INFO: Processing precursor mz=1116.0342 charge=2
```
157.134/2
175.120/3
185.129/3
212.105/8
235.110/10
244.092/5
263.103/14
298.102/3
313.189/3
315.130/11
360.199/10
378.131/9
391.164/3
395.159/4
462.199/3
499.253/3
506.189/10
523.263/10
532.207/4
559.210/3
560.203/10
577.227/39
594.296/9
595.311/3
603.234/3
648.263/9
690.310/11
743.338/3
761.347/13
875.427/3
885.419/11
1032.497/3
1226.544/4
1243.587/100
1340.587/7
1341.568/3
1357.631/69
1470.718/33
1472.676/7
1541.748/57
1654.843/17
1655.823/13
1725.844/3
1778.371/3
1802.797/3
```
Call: DFDQAIALNPNFYQAYANR
Reliability: 99%
Modified residues: none | Elemental formula: C101H143N27O31 | Protein match: TPR domain protein (BruAb2_0269, Q579I1)
Fragment annotation:
| m/z | ion |
|---|---|
| 157.134 | AI-CO internal |
| 175.120 | y1 |
| 185.129 | AI internal |
| 212.105 | NP internal |
| 235.110 | a2 |
| 244.092 | DQ internal |
| 263.103 | b2 |
| 313.189 | QAI internal |
| 315.130 | DQA internal |
| 360.199 | y3 |
| 378.131 | b3 |
| 391.164 | FDQ internal |
| 462.199 | FDQA internal |
| 506.189 | b4 |
| 523.263 | y4 |
| 559.210 | b5-H2O |
| 560.203 | b5-NH3 |
| 577.227 | b5 |
| 594.296 | y5 |
| 690.310 | b6 |
| 743.338 | b7-H2O |
| 761.347 | b7 |
| 885.419 | y7 |
| 1032.497 | y8 |
| 1243.587 | y10 |
| 1357.631 | y11 |
| 1470.718 | y12 |
| 1541.748 | y13 |
| 1654.843 | y14 |

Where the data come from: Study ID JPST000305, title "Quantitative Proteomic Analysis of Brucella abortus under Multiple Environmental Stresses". The sample was sourced from Brucella abortus. Experimental condition: strain: 104-M; material: cells. For digestion, trypsin was used. What were the spectra measured on? Q Exactive.